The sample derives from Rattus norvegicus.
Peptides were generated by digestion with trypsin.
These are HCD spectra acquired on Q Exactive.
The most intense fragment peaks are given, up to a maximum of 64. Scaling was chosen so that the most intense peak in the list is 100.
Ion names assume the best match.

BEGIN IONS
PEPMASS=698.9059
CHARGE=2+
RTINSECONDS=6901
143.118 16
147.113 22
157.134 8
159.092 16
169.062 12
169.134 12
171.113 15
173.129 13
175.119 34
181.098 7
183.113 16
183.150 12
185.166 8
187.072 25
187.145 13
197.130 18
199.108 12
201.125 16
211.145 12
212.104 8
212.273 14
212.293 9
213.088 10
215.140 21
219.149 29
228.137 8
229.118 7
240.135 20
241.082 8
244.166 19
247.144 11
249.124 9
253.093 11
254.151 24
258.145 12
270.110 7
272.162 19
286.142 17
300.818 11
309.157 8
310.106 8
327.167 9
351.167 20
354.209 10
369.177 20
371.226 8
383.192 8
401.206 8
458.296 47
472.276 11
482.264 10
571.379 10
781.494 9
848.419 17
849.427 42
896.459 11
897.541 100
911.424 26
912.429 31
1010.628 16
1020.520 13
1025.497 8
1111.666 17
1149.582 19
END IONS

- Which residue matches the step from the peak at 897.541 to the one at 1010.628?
  The spacing comes out at 113.087. That corresponds to leucine or isoleucine (L/I), residue mass 113.084.

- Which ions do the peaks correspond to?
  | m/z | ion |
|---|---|
| 147.11 | y1 +K |
| 458.30 | y4 +PLT |
| 571.38 | y5 +L |
| 897.54 | y8 +PTQ |
| 1010.63 | y9 +L |
| 1111.67 | y10 +T |
| 187.07 | b2 +EG |
| 286.14 | b3 +V |
| 169.06 | b2-H2O |
| 369.18 | b4-H2O |
| 482.26 | b5-H2O |
| 258.15 | a3 |
| 309.16 | internal-PTQ-H2O |
| 327.17 | internal-PTQ |
| 371.23 | internal-GVTL |

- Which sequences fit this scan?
  EGVTLPTQLPLTK
Confidence in the match: very high

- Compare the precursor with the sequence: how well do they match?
  The expected m/z is 698.9059, making the error -0.1 ppm.

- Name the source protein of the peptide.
  Cyclic AMP-responsive element-binding protein 3-like protein 3 (Creb3l3, Q5FVM5), residues 222 to 234.

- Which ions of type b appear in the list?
  b2 and b3.

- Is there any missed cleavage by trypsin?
  It has none.